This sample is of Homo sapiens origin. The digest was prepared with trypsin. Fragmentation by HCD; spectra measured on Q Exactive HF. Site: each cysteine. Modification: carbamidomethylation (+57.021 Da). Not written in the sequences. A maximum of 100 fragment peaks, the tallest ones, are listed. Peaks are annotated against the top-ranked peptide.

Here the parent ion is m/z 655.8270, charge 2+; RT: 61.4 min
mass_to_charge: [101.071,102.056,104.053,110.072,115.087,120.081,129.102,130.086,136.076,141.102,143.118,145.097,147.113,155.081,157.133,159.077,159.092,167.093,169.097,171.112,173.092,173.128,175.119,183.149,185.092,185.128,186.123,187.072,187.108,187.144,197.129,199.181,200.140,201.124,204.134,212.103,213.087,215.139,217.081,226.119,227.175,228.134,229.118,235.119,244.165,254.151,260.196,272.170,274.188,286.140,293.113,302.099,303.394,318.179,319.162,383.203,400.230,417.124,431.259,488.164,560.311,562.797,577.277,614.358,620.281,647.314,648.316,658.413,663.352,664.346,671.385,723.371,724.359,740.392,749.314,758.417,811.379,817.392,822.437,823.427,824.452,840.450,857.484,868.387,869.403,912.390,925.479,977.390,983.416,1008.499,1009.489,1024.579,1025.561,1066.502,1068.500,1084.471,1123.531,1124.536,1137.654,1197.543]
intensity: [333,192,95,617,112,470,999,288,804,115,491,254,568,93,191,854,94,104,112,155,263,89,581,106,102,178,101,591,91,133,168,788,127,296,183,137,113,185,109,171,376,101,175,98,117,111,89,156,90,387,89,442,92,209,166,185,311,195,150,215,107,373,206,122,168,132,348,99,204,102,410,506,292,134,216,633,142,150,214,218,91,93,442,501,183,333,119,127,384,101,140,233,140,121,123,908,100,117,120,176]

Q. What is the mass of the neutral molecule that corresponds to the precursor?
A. Computed: 1309.639 Da. Method: (m/z − 1.00728) × 2.

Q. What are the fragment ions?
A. 175.119 = y1, 274.188 = y2, 577.277 = y4, 648.316 = y5, 811.379 = y6, 868.387 = y7, 983.416 = y8, 1084.471 = y9, 1197.543 = y10, 227.175 = b2, 199.181 = a2, 647.314 = p-NH3++, 136.076 = immonium Y

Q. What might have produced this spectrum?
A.
  LLTDGYACE[Methyl]VR	90%

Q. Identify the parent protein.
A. NF-kappa-B-repressing factor (NKRF, O15226), residues 235 to 245.